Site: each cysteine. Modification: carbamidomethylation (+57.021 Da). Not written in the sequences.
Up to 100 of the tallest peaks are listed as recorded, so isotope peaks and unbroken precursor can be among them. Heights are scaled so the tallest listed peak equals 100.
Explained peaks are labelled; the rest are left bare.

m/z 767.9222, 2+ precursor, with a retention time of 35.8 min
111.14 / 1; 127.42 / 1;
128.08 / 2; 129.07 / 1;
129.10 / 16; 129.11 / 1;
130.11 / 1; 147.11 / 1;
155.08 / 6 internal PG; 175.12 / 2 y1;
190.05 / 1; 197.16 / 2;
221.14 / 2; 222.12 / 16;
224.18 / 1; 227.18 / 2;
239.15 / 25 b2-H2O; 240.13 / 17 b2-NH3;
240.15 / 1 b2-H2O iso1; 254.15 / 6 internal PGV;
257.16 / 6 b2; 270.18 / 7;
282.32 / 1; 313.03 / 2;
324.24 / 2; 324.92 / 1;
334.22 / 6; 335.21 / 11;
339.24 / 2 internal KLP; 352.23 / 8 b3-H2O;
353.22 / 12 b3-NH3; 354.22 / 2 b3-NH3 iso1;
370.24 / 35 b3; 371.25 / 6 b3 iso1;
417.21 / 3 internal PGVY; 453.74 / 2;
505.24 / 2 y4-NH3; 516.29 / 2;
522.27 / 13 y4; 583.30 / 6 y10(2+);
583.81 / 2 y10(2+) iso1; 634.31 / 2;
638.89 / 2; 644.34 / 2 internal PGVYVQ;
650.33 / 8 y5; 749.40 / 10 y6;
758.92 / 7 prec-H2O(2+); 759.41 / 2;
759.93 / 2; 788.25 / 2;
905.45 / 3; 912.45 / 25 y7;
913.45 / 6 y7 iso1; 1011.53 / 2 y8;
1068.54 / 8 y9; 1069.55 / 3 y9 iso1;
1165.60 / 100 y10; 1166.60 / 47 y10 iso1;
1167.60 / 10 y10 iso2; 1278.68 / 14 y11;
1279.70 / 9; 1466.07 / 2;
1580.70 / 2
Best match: QKLPGVYVQPSYR [99%]
Mods: none
Molecular formula: C71H111N19O19
Calculated mass: 1533.8304 Da
Precursor mass error: -0.3 ppm
From protein: AKT-interacting protein (AKTIP, Q9H8T0)
Protein positions: 89-101
Precursor neutral mass: 1533.830 Da

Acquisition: The material is from Homo sapiens. Cleaved with trypsin. Peptides were fragmented with HCD.